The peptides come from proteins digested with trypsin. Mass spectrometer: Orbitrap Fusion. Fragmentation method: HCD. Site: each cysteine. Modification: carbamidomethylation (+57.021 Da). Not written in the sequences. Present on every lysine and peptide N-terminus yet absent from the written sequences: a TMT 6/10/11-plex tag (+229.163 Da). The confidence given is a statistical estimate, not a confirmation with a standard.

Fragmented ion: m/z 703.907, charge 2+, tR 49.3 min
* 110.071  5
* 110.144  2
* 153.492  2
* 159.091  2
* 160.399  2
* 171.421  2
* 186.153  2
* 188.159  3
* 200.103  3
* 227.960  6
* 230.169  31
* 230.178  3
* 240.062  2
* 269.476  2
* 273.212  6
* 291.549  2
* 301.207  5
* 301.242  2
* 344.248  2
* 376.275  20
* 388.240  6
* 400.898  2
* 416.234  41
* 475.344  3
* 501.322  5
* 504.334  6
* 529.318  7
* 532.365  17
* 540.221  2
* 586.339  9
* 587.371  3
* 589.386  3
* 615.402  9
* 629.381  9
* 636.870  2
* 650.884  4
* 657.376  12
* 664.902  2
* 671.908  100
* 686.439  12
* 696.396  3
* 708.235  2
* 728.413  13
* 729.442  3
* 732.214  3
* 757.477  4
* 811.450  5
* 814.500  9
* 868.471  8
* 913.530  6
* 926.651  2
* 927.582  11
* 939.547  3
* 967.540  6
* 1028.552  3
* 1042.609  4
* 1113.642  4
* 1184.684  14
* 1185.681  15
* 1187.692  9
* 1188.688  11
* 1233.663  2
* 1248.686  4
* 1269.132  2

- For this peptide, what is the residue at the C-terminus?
  Lysine (K)

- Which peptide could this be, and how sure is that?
  ADLGAAM[Oxidation]GVK
Confidence in the match: firm

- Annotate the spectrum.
    200.103 internal-GAA
  230.169 whole tag
  273.212 a1
  301.207 b1
  376.275 y1
  388.240 a2
  416.234 b2
  475.344 y2
  501.322 a3
  529.318 b3
  532.365 y3
  586.339 b4
  615.402 y4-CH4SO
  629.381 a5
  657.376 b5
  671.908 parent-CH4SO++
  686.439 y5-CH4SO
  728.413 b6
  757.477 y6-CH4SO
  811.450 b7-CH4SO
  814.500 y7-CH4SO
  868.471 b8-CH4SO
  927.582 y8-CH4SO
  967.540 b9-CH4SO
  1042.609 y9-CH4SO

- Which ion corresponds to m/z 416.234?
  The ion at m/z 416.234 is b2, corresponding to the first 2 residues (AD), charge 1+.